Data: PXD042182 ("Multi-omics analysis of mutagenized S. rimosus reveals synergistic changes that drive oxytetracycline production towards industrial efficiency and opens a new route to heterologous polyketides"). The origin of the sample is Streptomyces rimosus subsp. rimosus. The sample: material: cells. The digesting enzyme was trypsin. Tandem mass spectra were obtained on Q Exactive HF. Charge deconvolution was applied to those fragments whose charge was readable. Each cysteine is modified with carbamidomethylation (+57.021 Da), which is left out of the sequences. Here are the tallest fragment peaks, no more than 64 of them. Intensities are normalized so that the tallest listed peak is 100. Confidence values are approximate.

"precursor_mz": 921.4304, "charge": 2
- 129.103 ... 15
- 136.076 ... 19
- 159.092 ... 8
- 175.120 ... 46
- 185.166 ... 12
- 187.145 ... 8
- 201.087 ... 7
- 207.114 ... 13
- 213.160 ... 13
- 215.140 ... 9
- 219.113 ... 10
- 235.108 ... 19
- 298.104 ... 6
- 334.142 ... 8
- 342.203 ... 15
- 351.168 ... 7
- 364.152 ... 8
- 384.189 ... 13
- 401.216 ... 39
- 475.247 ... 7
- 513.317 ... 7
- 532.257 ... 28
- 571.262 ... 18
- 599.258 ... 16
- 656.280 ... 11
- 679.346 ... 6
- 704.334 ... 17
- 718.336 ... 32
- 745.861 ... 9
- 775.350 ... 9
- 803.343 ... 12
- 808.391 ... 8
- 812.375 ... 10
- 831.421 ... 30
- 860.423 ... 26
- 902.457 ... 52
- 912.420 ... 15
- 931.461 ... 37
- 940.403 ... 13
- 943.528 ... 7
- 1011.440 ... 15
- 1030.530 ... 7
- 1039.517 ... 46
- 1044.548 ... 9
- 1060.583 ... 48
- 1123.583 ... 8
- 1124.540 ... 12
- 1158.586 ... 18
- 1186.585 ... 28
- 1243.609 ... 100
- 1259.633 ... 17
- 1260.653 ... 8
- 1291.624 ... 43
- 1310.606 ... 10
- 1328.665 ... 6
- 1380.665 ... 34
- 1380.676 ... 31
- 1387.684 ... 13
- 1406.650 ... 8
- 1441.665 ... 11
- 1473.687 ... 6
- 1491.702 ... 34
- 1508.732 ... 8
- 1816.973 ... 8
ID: FADQHGFHALWMPER - 99%
Formula: C85H116N24O21S
Error: -0.3 ppm
Bond coverage: 12 of 14
Organism: Streptomyces rimosus
Observed mass: 1840.846 Da
Order not fixed by the main ion series: F1-A2, P13-E14
Annotation:
imm W 159.092
y1+ 175.120
b2+ 219.113
b3+ 334.142
y3-NH3+ 384.189
y3+ 401.216
y4+ 532.257
a5+ 571.262
b5+ 599.258
b6+ 656.280
y5+ 718.336
y12-H2O++ 745.861
a7+ 775.350
b7+ 803.343
y13++ 812.375
y6+ 831.421
y7+ 902.457
parent-H2O++ 912.420
b8+ 940.403
b9+ 1011.440
y8+ 1039.517
b10+ 1124.540
y9+ 1186.585
y10+ 1243.609
b11+ 1310.606
y11+ 1380.665
b12+ 1441.665
y12-NH3+ 1491.702
y12+ 1508.732